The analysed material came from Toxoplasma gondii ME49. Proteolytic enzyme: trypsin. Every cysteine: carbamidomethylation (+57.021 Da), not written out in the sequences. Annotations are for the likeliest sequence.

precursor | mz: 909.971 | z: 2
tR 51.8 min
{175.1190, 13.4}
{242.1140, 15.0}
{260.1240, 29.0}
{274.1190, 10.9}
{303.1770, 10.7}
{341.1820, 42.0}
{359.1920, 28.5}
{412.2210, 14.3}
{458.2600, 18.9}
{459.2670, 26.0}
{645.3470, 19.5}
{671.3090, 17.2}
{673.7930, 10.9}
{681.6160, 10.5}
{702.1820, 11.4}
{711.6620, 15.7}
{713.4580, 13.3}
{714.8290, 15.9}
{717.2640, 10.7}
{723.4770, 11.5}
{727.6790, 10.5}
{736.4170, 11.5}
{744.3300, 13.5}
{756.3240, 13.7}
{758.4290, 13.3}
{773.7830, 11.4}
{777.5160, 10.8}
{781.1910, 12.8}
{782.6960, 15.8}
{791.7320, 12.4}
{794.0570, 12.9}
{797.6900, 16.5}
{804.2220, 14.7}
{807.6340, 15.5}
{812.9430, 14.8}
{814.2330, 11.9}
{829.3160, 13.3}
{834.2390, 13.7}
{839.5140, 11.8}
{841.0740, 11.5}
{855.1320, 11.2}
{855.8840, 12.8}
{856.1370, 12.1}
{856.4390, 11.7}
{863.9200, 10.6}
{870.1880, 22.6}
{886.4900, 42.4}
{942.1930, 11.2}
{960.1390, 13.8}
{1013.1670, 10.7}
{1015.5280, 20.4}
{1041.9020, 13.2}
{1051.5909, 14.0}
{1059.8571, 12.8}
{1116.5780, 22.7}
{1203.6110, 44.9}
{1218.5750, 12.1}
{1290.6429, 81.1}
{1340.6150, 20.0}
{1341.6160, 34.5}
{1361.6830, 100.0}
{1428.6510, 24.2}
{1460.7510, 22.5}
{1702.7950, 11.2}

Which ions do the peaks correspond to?
175.1190: y1
242.1140: b3-H2O
260.1240: b3
303.1770: y2
341.1820: b4-H2O
359.1920: b4
458.2600: b5
459.2670: y4
645.3470: y5
758.4290: y6
886.4900: y8
1015.5280: y9
1116.5780: y10
1203.6110: y11
1290.6429: y12
1361.6830: y13
1460.7510: y14

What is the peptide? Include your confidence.
SATVVASSTEGALWGVQR
Probability correct: 0.99
Also possible: none in contention

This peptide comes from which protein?
cGMP-dependent protein kinase (PKG, Q8MMZ7), residues 264 to 281 (shared; other genes: 1).

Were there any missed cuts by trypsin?
None were missed.